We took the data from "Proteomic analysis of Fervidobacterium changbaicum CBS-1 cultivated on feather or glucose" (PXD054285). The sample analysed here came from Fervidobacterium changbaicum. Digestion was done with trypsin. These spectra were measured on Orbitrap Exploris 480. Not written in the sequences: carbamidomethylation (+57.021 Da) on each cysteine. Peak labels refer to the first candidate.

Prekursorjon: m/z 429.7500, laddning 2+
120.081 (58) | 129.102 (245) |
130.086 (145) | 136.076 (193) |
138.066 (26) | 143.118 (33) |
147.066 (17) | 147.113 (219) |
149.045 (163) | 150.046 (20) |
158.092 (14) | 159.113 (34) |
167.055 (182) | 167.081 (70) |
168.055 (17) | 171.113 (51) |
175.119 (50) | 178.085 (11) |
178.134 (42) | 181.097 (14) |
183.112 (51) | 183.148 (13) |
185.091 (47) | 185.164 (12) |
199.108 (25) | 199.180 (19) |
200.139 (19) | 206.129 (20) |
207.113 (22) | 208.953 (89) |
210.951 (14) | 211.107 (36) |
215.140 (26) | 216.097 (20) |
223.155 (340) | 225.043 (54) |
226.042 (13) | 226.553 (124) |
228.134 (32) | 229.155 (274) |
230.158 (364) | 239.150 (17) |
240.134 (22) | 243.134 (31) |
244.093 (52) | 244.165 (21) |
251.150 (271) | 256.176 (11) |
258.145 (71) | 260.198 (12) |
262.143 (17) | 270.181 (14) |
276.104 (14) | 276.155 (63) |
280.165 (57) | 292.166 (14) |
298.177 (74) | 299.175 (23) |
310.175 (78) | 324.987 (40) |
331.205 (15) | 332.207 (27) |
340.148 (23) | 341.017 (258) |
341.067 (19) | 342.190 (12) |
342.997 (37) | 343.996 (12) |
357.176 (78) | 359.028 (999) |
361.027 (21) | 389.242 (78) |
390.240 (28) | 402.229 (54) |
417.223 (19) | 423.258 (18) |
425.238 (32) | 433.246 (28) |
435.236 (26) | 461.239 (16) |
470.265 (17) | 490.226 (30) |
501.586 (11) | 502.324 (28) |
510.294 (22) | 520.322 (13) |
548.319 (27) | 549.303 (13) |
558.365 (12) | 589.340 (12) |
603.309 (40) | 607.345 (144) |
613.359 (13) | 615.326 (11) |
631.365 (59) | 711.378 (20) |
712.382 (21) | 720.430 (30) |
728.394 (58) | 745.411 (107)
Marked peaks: {"147.113": "y(1) +K", "276.155": "y(2) +E", "389.242": "y(3) +I", "502.324": "y(4) +L", "631.365": "y(5) +E", "745.411": "y(6) +N", "228.134": "b(2) +LN", "357.176": "b(3) +E", "470.265": "b(4) +L", "712.382": "b(6) +IE", "129.102": "y(1)-18", "130.086": "y(1)-17", "258.145": "y(2)-18", "613.359": "y(5)-18", "211.107": "b(2)-17", "340.148": "b(3)-17", "200.139": "a(2)"}
Sequence: LNELIEK 60%; LNEIIEK 25%; INEILEK 15%
Neutral mass: 857.485 Da